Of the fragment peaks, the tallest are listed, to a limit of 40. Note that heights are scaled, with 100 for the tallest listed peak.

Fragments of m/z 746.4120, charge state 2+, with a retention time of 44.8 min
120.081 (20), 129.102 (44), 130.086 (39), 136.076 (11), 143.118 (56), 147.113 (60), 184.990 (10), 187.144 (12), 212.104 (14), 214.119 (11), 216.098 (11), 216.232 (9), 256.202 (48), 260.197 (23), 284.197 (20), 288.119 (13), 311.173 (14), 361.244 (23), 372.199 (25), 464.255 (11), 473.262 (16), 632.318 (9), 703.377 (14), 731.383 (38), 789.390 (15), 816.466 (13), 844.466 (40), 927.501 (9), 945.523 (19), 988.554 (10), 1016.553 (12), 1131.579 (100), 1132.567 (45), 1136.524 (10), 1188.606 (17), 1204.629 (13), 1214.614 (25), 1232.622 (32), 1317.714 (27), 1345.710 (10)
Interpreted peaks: 147.113 y(1)+ +K; 260.197 y(2)+ +L; 361.244 y(3)+ +T; 216.098 b(2)+ +SQ; 372.199 b(3)+ +R; 632.318 b(5)+ +PY; 731.383 b(6)+ +V; 844.466 b(7)+ +L; 945.523 b(8)+ +T; 473.262 b(8)++; 1016.553 b(9)+ +A; 1131.579 b(10)+ +D; 1232.622 b(11)+ +T; 1345.710 b(12)+ +L; 129.102 y(1)-H2O+; 130.086 y(1)-NH3+; 927.501 b(8)-H2O+; 464.255 b(8)-H2O++; 1214.614 b(11)-H2O+; 988.554 a(9)+; 1204.629 a(11)+; 1317.714 a(12)+; 288.119 internal TAD; 136.076 imm(Y)
Interpretation: SQRPYVLTADTLK [99%]
Modifications: none | Formula: C66H110N18O21 | Calculated monoisotopic mass: 1490.8093 Da | Precursor mass error: +0.1 ppm | Cleavages seen: 10 of 12 | Source protein: Collagen alpha-3(VI) chain (Col6a3, E9PWQ3) | Taxon: Mus musculus | Measured neutral mass: 1490.809 Da

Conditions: Sample: Mus musculus. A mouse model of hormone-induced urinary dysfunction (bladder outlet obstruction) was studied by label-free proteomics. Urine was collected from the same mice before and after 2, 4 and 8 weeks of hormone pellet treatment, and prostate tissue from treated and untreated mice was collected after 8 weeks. Sample conditions: material: prostate; treatment: untreated; time: 8 weeks. The digesting enzyme was trypsin. MS2 spectra: HCD, acquired on Q Exactive.